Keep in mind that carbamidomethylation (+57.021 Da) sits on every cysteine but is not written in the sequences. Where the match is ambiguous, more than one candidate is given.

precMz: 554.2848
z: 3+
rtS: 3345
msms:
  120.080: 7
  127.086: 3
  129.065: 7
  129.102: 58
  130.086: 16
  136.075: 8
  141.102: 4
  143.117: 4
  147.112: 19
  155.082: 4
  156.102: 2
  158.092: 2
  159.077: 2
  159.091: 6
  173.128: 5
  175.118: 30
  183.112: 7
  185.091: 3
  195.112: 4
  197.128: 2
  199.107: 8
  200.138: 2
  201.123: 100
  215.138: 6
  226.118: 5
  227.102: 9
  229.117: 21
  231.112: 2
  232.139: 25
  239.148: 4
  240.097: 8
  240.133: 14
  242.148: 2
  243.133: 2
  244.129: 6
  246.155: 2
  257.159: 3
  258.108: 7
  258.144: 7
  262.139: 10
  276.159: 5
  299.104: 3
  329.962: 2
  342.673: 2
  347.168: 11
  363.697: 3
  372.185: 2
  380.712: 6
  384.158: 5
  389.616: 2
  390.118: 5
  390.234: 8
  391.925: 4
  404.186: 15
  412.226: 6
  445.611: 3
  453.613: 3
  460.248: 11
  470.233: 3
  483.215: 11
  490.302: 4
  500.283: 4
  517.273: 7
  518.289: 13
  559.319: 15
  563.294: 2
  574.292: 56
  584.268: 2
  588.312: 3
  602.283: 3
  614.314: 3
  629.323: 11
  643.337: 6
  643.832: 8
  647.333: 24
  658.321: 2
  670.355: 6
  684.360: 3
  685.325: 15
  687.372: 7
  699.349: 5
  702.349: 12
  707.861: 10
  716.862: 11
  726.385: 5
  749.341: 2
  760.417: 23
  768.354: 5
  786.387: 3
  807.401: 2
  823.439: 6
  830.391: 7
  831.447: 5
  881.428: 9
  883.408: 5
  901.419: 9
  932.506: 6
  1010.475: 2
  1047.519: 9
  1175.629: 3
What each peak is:
y1 +K	147.11
y2 +D	262.14
y3 +K	390.23
y4 +Q	518.29
y5 +E	647.33
y6 +L	760.42
y6^2	380.71
y7 +A	831.45
y8 +T	932.51
y9 +D	1047.52
y10 +K	1175.63
y10^2	588.31
y12^2 +EQ	716.86
b2 +DL	229.12
b5 +EQK	614.31
b7 +DT	830.39
b8 +A	901.42
y1-H2O	129.10
y1-NH3	130.09
y2-H2O	244.13
y4-H2O	500.28
y5-H2O	629.32
y11-H2O^2	643.34
y11-NH3^2	643.83
y12-H2O^2	707.86
b8-H2O	883.41
a2	201.12
int(QKD)	372.19
Peptide candidates:
1. DLEQKDTALEQKDK - firm, 99%
Molecular formula: C69H117N19O28; Precursor mass error: +0.6 ppm; Explained intensity: 46%; Backbone bonds with an ion: 11 of 13; Observed mass: 1659.833 Da

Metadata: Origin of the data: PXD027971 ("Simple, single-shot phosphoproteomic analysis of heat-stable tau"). The study covers Macaca mulatta and Rattus norvegicus. Experimental condition: material: dorsolateral prefrontal cortex; time: 28.6 years of age; age group: aged; extract: heat-stable fraction, total lysate (unenriched). The protein sample was treated with trypsin for digestion. Run on Q Exactive.